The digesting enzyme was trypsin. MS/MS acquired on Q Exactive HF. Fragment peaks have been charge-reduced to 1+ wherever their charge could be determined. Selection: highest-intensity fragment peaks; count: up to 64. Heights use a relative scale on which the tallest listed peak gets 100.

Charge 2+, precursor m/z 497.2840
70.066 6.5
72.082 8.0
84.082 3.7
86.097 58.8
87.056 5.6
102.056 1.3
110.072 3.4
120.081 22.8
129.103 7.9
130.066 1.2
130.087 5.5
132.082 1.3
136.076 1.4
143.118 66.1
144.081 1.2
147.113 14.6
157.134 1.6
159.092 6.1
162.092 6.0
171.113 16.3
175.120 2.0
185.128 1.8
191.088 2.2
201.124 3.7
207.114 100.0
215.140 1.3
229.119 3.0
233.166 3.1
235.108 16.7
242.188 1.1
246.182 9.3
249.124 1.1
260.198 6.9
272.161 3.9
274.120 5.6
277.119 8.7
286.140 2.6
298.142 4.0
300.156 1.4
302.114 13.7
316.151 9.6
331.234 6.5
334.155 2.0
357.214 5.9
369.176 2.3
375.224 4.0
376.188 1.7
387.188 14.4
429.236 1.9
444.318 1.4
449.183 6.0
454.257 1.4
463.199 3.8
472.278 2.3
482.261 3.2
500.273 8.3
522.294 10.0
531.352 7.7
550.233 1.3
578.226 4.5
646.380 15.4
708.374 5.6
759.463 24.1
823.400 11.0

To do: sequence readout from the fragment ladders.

The precursor has m/z 497.2840 and charge 2+, which gives a neutral mass of 992.553 Da.

y ions, from the C-terminus, starting at water plus a proton (19.018):
y1 147.113: +128.095 = K
y2 260.198: +113.085 = L/I
y3 331.234: +71.036 = A
y4 444.318: +113.084 = L/I
y5 531.352: +87.034 = S
y6 646.380: +115.028 = D
y7 759.463: +113.083 = L/I
Last y -> MH+ (whole peptide): 234.10 = possibly A + Y, or F + S, or H + P

What the steps support is [234.10 Da]LDSLALK; they leave the rest open. Leu and Ile weigh the same, so both are written L.

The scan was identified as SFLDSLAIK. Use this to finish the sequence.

234.10 Da is SF, whose residues add up to 234.100.
The whole peptide comes to 992.554 Da, against 992.553 measured.

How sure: high, 99%
Annotation:
imm(K-NH3)	84.082
imm(L/I)	86.097
imm(F)	120.081
y1-H2O	129.103
y1-NH3	130.087
y1	147.113
internal-LA-CO	157.134
internal-LA	185.128
internal-SL	201.124
a2	207.114
internal-LD	229.119
b2	235.108
y2-H2O	242.188
y2	260.198
internal-SLA	272.161
internal-LDS-H2O	298.142
internal-LDS	316.151
y3	331.234
internal-FLD	376.188
internal-DSLA	387.188
internal-LDSL	429.236
y4	444.318
y5	531.352
y6	646.380
y7	759.463